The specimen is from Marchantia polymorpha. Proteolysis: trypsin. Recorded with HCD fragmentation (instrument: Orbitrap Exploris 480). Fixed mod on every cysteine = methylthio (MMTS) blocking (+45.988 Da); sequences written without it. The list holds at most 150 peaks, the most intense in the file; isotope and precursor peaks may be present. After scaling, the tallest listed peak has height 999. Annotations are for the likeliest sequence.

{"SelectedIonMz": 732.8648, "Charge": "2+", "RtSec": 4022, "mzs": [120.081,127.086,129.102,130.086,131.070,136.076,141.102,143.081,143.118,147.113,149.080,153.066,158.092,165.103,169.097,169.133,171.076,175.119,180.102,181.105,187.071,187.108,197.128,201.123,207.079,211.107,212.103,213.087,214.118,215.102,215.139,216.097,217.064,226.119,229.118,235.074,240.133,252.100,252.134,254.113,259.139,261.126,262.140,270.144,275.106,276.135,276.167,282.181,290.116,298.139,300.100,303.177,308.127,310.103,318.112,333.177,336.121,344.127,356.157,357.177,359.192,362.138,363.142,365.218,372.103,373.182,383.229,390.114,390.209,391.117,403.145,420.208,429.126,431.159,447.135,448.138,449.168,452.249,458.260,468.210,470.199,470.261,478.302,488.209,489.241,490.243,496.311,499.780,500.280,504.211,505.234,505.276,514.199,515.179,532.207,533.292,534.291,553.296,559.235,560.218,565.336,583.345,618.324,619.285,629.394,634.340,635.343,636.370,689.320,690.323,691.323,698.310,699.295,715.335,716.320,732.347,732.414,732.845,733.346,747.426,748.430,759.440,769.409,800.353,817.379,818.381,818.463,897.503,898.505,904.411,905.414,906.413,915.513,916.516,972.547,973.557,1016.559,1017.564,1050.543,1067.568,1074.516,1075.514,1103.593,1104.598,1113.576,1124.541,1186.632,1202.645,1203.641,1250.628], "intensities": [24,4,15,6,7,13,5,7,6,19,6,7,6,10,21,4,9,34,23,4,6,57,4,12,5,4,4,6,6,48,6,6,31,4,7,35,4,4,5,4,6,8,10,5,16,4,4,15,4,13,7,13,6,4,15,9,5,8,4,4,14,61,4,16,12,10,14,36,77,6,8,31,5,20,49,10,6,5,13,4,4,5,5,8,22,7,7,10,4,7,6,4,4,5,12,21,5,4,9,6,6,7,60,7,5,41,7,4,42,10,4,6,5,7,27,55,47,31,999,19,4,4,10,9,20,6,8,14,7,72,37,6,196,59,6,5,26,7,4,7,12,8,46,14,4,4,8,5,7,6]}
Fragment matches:
y1 +K: 147.113
y2 +D: 262.140
y3 +A: 333.177
y4 +S: 420.208
y5 +L: 533.292
y6 +T: 634.340
y7 +I: 747.426
y8 +A: 818.463
y9 +P: 915.513
y9++: 458.260
y10 +T: 1016.559
y11 +S: 1103.593
y12 +M(ox): 1250.628
b2 +DV: 215.102
b3 +M(ox): 362.138
b4 +S: 449.168
y1-H2O: 129.102
y1-NH3: 130.086
y9-H2O: 897.503
y10-H2O++: 499.780
y12-CH4SO: 1186.632
b3-CH4SO: 298.139
b3-H2O: 344.127
b4-H2O: 431.159
b5-H2O: 532.207
a2: 187.108
int. TPA-H2O: 252.134
int. TPA: 270.144
int. PAI: 282.181
int. M(ox)ST-H2O: 318.112
int. M(ox)ST: 336.121
int. STPA: 357.177
int. TPAI: 383.229
int. PAITL: 496.311
int. PAITLS: 583.345
b3 isotope: 363.142
y10-H2O++ isotope: 500.280
y5 isotope: 534.291
y6 isotope: 635.343
y7 isotope: 748.430
y9-H2O isotope: 898.505
y9 isotope: 916.516
y10 isotope: 1017.564
y11 isotope: 1104.598
Best hit: DVM(ox)STPAITLSADK
Probability correct: 0.99
Precursor error: -1.9 ppm
Share of listed intensity explained: 28%
Cleavages seen: 12 of 13
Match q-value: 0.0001
Order taken from the database: D1-V2